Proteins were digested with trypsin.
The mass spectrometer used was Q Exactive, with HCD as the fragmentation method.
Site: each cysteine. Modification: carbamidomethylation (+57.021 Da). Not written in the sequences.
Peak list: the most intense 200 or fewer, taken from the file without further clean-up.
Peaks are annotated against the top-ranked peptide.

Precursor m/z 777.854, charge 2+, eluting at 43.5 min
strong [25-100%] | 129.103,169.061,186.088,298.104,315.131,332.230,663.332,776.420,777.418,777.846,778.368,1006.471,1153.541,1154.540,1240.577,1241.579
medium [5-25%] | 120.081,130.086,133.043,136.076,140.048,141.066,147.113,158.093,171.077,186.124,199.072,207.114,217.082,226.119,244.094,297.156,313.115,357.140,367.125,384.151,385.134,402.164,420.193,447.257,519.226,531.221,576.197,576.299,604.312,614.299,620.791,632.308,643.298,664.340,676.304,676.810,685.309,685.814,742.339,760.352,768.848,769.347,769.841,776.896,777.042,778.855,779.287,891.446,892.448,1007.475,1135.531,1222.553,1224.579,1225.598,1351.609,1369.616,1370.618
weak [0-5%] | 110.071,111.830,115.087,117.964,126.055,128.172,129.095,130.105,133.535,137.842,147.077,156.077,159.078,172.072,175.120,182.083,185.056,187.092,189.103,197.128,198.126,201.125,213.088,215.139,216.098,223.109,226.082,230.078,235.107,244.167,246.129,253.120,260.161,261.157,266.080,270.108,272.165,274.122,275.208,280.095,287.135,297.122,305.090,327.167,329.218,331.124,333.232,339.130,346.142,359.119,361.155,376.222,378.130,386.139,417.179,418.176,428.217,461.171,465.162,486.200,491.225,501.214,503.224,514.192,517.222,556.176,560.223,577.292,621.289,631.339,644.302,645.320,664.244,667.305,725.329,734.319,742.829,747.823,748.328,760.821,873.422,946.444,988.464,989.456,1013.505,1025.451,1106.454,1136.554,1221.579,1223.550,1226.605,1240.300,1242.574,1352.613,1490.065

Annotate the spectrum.
147.113 = y1 +K; 275.208 = y2 +K; 332.230 = y3 +G; 447.257 = y4 +D; 576.299 = y5 +E; 663.332 = y6 +S; 891.446 = y8 +DI; 1006.471 = y9 +D; 1153.541 = y10 +F; 1240.577 = y11 +S; 620.791 = y11^2+; 1369.616 = y12 +E; 685.309 = y12^2+; 742.339 = y13^2+ +N; 186.088 = b2 +AN; 315.131 = b3 +E; 402.164 = b4 +S; 129.103 = y1-18; 130.086 = y1-17; 645.320 = y6-18; 988.464 = y9-18; 1135.531 = y10-18; 1222.553 = y11-18; 1351.609 = y12-18; 676.304 = y12-18^2+; 169.061 = b2-17; 297.122 = b3-18; 298.104 = b3-17; 384.151 = b4-18; 385.134 = b4-17; 531.221 = b5-18; 158.093 = a2; 287.135 = a3; 768.848 = parent-18^2+; 777.846 = parent^2+; 186.124 = GK internal; 199.072 = ES-18 internal; 201.125 = IS internal; 207.114 = SF-28 internal; 216.098 = NE-28 internal; 217.082 = ES internal; 226.082 = NE-18 internal; 235.107 = SF internal; 244.094 = NE internal; 313.115 = NES-18 internal; 331.124 = NES internal; 378.130 = FDD internal; 465.162 = SFDD internal; 120.081 = immonium F; 130.105 = y1-18 isotope; 187.092 = b2 isotope; 333.232 = y3 isotope; 386.139 = b4-17 isotope; 621.289 = y11^2+ isotope; 664.340 = y6 isotope; 676.810 = y12-18^2+ isotope; 685.814 = y12^2+ isotope; 769.347 = parent-18^2+ isotope; 769.841 = parent-18^2+ 2nd isotope; 892.448 = y8 isotope; 1007.475 = y9 isotope; 1154.540 = y10 isotope; 1223.550 = y11-18 isotope; 1241.579 = y11 isotope; 1242.574 = y11 2nd isotope; 1352.613 = y12-18 isotope; 1370.618 = y12 isotope

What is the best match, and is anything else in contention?
ANESFDDISEDGKK (confident)